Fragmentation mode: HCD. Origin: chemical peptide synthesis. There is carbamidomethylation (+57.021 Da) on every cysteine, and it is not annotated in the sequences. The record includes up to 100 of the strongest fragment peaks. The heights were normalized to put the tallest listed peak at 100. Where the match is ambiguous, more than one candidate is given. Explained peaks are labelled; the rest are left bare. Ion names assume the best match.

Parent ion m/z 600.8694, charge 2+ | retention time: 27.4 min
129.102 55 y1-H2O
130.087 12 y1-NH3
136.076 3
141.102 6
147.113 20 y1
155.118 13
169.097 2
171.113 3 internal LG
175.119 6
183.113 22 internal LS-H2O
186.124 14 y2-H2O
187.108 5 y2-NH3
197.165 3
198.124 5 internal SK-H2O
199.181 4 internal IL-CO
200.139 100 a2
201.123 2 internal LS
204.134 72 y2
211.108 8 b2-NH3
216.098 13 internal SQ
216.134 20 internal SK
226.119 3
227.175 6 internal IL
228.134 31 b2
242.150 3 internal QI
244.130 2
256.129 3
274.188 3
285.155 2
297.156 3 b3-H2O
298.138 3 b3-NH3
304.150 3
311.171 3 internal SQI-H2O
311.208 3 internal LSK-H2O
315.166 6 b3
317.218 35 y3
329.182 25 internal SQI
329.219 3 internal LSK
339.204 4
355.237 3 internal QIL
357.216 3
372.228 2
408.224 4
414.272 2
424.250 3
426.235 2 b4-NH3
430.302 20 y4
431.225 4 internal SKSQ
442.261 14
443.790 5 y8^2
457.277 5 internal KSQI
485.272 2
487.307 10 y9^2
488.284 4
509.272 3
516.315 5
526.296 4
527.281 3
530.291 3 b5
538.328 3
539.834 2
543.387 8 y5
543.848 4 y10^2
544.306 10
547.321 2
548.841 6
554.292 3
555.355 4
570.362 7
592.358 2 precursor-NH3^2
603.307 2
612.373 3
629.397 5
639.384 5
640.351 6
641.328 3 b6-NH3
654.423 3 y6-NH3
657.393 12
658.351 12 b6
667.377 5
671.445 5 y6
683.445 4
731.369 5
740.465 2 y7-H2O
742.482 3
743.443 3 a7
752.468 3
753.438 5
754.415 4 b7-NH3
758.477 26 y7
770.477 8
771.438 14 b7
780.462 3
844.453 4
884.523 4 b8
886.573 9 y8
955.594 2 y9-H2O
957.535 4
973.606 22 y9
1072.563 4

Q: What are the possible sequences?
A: NLSKSQILLGK - 0.99

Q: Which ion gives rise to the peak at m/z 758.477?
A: The peak at m/z 758.477 comes from y7, that is, the last 7 residues (SQILLGK), charge 1+.

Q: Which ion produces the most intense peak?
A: Ion: a2. m/z: 200.139. Corresponds to the first 2 residues (NL), charge 1+, minus CO.

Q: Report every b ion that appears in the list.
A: b2, b3, b5, b6, b7 and b8.

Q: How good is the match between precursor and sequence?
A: Compared with the calculated m/z (600.8692), the error amounts to +0.4 ppm.